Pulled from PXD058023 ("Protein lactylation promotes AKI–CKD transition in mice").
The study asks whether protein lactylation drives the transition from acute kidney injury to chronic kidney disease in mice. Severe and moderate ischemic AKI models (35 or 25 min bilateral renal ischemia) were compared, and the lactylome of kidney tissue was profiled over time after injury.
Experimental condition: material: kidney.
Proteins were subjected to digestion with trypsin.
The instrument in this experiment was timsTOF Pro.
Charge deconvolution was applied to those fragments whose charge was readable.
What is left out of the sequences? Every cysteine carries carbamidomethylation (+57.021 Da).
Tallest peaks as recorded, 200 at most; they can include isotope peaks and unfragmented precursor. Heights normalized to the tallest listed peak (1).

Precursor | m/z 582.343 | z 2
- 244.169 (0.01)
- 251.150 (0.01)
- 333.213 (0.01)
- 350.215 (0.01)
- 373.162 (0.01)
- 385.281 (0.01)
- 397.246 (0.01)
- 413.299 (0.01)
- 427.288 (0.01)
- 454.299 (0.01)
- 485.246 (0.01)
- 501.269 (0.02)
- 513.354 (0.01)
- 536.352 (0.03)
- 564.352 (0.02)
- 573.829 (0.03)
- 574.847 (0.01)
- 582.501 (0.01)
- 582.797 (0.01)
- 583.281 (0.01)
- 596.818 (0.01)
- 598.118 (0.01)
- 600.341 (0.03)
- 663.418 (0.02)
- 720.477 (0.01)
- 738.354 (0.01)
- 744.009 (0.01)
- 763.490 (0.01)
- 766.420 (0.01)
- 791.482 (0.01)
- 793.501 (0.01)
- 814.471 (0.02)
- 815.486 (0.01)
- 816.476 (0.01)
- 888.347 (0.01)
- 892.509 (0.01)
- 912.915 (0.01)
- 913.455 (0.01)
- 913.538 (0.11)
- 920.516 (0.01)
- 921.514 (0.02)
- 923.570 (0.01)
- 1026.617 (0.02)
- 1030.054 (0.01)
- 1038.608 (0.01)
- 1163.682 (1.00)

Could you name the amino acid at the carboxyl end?
Residue: lysine (K).

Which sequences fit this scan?
HLVK(+86.04)VQEPK
Chance of being right: 90%

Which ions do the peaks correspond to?
244.169  y_2
501.269  y_4
600.341  y_5
814.471  y_6
913.538  y_7
1026.617  y_8
251.150  b_2
350.215  b_3
564.352  b_4
663.418  b_5
791.482  b_6
920.516  b_7
763.490  a_6
573.829  prec-17(2+)
1163.682  prec

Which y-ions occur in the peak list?
y2, y4, y5, y6, y7 and y8.

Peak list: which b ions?
b2, b3, b4, b5, b6 and b7.